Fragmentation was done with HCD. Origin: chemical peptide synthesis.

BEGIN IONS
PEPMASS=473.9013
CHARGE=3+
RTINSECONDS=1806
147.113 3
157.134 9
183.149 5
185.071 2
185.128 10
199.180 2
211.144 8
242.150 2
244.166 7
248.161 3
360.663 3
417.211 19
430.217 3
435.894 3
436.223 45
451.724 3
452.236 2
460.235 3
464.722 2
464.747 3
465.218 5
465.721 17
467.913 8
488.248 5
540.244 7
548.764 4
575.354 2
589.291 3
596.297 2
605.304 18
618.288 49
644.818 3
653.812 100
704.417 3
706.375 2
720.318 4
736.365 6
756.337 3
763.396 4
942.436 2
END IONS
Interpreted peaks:
147.113 y1 +K
248.161 y2 +T
756.337 y6
540.244 y8++ +HW
618.288 y10++ +GV
653.812 y11++ +A
185.128 b2 +IA
242.150 b3 +G
157.134 a2
Peptide candidates:
* IAGVHWSYEETK, probability 99%
PTMs: none | Chemical formula: C65H94N16O20 | Precursor mass error: -0.7 ppm | Precursor neutral mass: 1418.682 Da | Residues the ladder does not order: H5-W6, S7-E10